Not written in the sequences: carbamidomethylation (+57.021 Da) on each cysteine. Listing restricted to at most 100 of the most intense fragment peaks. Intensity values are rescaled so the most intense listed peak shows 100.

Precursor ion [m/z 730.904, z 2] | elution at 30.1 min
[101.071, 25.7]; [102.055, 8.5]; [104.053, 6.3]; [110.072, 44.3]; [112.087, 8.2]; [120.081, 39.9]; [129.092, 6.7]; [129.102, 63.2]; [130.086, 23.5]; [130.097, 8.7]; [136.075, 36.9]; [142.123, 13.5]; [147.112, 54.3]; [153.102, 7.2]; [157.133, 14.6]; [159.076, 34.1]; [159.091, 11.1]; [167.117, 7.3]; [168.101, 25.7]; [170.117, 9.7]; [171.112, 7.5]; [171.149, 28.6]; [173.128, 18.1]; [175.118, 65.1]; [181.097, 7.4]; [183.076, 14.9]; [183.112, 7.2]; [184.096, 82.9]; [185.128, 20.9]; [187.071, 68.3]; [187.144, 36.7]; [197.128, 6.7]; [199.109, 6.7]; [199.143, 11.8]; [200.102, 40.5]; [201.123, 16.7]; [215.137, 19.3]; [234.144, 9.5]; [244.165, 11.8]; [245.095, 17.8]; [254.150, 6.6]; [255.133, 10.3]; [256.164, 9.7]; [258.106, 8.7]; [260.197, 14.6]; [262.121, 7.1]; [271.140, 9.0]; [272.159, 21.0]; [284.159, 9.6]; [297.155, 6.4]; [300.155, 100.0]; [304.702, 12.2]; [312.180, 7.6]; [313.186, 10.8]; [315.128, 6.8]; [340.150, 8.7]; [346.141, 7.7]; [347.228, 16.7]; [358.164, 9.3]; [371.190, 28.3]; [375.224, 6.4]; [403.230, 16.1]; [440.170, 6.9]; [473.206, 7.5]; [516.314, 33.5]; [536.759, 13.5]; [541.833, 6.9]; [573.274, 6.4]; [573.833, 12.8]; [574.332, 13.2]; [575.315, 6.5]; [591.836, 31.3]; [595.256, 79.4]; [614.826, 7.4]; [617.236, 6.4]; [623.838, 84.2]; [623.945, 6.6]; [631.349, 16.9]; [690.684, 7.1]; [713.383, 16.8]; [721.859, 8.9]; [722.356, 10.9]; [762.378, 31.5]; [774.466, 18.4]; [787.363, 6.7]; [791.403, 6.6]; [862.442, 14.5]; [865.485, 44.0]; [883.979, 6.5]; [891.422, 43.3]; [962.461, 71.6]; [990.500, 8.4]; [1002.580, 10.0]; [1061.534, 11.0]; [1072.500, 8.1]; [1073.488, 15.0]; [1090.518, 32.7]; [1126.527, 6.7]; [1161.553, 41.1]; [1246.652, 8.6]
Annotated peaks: [(147.112, "y1 +K"), (260.197, "y2 +L"), (347.228, "y3 +S"), (774.466, "y7"), (1002.580, "y8 +K[Succinyl]"), (575.315, "y9++ +M[Oxidation]"), (623.838, "y10++ +P"), (215.137, "b2 +IT"), (129.102, "y1-H2O"), (130.086, "y1-NH3"), (591.836, "y10-CH4SO++"), (614.826, "y10-H2O++"), (197.128, "b2-H2O"), (187.144, "a2"), (104.053, "Imm-M")]
Potential peptides:
* ITPM[Oxidation]K[Succinyl]SLNLSLK, 0.99
Calculated monoisotopic mass: 1459.7956 Da
Share of listed intensity explained: 19%
Backbone bonds with an ion: 7 of 11
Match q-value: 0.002

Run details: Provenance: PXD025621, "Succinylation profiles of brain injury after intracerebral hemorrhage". This one is from Mus musculus. Brain tissue lysed in urea buffer with nicotinamide and trichostatin A, trypsin-digested, succinyllysine peptides enriched with antibody beads, C18 ZipTip desalting; EASY-nLC 1200 reverse-phase gradient, Q Exactive HF(-X) data-dependent HCD, label-free quantification. The proteins were cleaved with trypsin. Note that the data were acquired on Q Exactive HF with HCD fragmentation.